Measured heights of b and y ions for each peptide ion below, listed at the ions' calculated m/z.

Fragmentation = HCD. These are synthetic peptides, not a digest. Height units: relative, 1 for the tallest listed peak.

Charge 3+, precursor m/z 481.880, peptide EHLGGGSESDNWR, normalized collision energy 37
175.119  0.35 [y1+]
267.109  0.71 [b2+]
339.154  0.01 [y5++]
361.198  0.35 [y2+]
380.193  0.39 [b3+]
437.214  0.08 [b4+]
475.241  0.88 [y3+]
494.236  0.08 [b5+]
551.257  0.27 [b6+]
590.268  0.56 [y4+]
638.289  0.16 [b7+]
677.300  1.00 [y5+]
767.332  0.05 [b8+]
806.343  0.10 [y6+]

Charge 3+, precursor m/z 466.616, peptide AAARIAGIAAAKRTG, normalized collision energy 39
143.081  0.14 [b2+]
177.087  0.01 [y2+]
214.119  0.01 [b3+]
231.145  0.02 [y4++]
242.156  0.03 [b5++]
266.664  0.14 [y5++]
302.182  0.18 [y6++]
306.185  0.02 [b7++]
333.188  0.10 [y3+]
337.701  0.12 [y7++]
370.220  0.12 [b4+]
461.283  0.27 [y4+]
469.283  0.02 [b11++]
483.304  0.04 [b5+]
532.320  0.49 [y5+]
533.330  0.11 [b12++]
554.341  0.05 [b6+]
603.357  0.59 [y6+]
611.362  1.00 [b7+]
628.383  0.11 [y13++]
663.902  0.12 [y14++]
674.394  0.48 [y7+]
724.446  0.29 [b8+]
795.484  0.10 [b9+]
844.500  0.04 [y9+]
866.521  0.02 [b10+]
915.537  0.02 [y10+]

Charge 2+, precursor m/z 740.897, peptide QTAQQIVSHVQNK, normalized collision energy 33
147.113  0.12 [y1+]
230.114  0.38 [b2+]
261.156  0.42 [y2+]
301.151  0.40 [b3+]
389.214  0.39 [y3+]
406.225  0.02 [y7++]
429.209  0.27 [b4+]
488.283  0.39 [y4+]
497.259  0.02 [b9++]
526.796  0.04 [y9++]
546.793  0.02 [b10++]
557.268  0.11 [b5+]
590.825  0.04 [y10++]
625.342  0.40 [y5+]
626.344  0.22 [y11++]
667.844  0.04 [b12++]
670.352  0.07 [b6+]
676.868  0.09 [y12++]
712.374  1.00 [y6+]
769.420  0.03 [b7+]
811.442  0.93 [y7+]
856.452  0.02 [b8+]
924.526  0.59 [y8+]
993.511  0.05 [b9+]
1052.585  0.33 [y9+]
1092.580  0.07 [b10+]
1180.643  0.17 [y10+]
1220.638  0.03 [b11+]
1251.680  0.25 [y11+]
1334.681  0.02 [b12+]
1352.728  0.04 [y12+]

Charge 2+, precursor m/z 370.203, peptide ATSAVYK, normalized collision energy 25
147.113  0.14 [y1+]
173.092  0.30 [b2+]
284.160  0.02 [y5++]
310.176  0.31 [y2+]
334.684  0.05 [y6++]
409.245  0.16 [y3+]
480.282  0.15 [y4+]
567.314  1.00 [y5+]
668.361  0.31 [y6+]

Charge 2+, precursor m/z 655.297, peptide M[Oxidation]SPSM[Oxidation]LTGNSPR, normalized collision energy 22
235.075  0.19 [b2+]
272.172  0.05 [y2+]
359.204  0.05 [y3+]
530.268  0.10 [y5+]
538.264  1.00 [y10++]
631.316  0.14 [y6+]
744.400  0.10 [y7+]
1075.520  0.29 [y10+]

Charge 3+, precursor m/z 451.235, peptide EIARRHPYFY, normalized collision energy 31
182.081  0.90 [y1+]
313.690  0.04 [b5++]
329.150  0.22 [y2+]
382.220  0.19 [b6++]
430.746  0.13 [b7++]
512.278  1.00 [b8++]
555.286  0.19 [y8++]
585.812  0.45 [b9++]
611.828  0.05 [y9++]
626.373  0.07 [b5+]

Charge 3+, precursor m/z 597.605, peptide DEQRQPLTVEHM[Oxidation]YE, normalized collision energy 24
148.060  0.34 [y1+]
245.077  0.32 [b2+]
311.124  0.06 [y2+]
329.151  0.46 [b5++]
373.135  0.02 [b3+]
377.678  0.57 [b6++]
412.168  0.08 [y6++]
434.220  0.40 [b7++]
458.159  0.05 [y3+]
462.692  0.11 [y7++]
484.743  0.39 [b8++]
529.237  0.08 [b4+]
534.278  0.03 [b9++]
567.760  0.20 [y9++]
595.218  0.14 [y4+]
657.295  0.76 [b5+]
667.328  0.10 [b11++]
709.840  0.10 [y11++]
724.261  0.23 [y5+]
740.846  0.18 [b12++]
773.870  0.25 [y12++]
822.378  0.18 [b13++]
823.329  0.27 [y6+]
867.432  0.13 [b7+]
924.377  1.00 [y7+]
968.480  0.06 [b8+]
1037.461  0.04 [y8+]
1134.514  0.05 [y9+]

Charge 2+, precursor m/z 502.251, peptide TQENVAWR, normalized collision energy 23
175.119  0.07 [y1+]
230.114  0.48 [b2+]
359.156  0.09 [b3+]
361.198  0.09 [y2+]
432.235  0.27 [y3+]
451.728  0.10 [y7++]
473.199  0.04 [b4+]
531.304  0.07 [y4+]
572.267  0.06 [b5+]
643.305  0.02 [b6+]
645.347  0.22 [y5+]
774.389  1.00 [y6+]
902.448  0.02 [y7+]

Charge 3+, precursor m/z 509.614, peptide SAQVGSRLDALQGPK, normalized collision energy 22
159.076  0.20 [b2+]
287.135  0.19 [b3+]
301.187  0.02 [y3+]
343.683  0.02 [b7++]
386.203  0.08 [b4+]
429.246  0.02 [y4+]
499.293  0.02 [y9++]
542.330  0.02 [y5+]
542.809  0.06 [y10++]
571.320  1.00 [y11++]
613.367  0.03 [y6+]
620.854  0.92 [y12++]
684.883  0.77 [y13++]
686.358  0.02 [b7+]
720.402  0.03 [y14++]
728.394  0.02 [y7+]